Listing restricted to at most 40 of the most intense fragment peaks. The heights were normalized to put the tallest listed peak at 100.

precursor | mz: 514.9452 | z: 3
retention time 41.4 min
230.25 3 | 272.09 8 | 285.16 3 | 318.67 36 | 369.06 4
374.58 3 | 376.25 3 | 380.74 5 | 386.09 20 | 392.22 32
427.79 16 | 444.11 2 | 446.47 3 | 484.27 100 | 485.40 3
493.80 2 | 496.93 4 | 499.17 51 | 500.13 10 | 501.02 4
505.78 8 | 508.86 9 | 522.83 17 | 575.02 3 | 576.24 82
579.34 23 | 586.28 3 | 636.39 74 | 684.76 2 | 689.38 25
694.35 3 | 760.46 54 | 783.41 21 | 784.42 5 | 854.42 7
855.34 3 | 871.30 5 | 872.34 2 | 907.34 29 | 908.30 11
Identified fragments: y2 = 272.09, y3 = 386.09, y4 = 499.17, y5^2 = 318.67, y6 = 783.41, y6^2 = 392.22, y7 = 854.42, y7^2 = 427.79, y8^2 = 484.27, b4 = 576.24, b5 = 689.38, b6 = 760.46, b6^2 = 380.74, b7 = 907.34, b8^2 = 522.83, b9^2 = 579.34, b11^2 = 684.76, y3-NH3 = 369.06, y5 or b10^2 = 636.39, precursor-H2O^3 = 508.86, y4 isotope = 500.13, y6 isotope = 784.42, y7 isotope = 855.34, b7 isotope = 908.30
Assignment: [TMT6plex]-SGSDIAFHLNPR
How sure: firm, 99%
Share of listed intensity explained: 92%
From protein: Galectin (LGALS9, A0A0B8RTI7)
Residues: 228-239

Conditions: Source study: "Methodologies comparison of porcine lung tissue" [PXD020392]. Taxonomy: Sus scrofa domesticus. Digestion was done with trypsin. Mass spectrometer Orbitrap Fusion Lumos, fragmentation CID. MS2 resolution: low (0.5 m/z tolerance).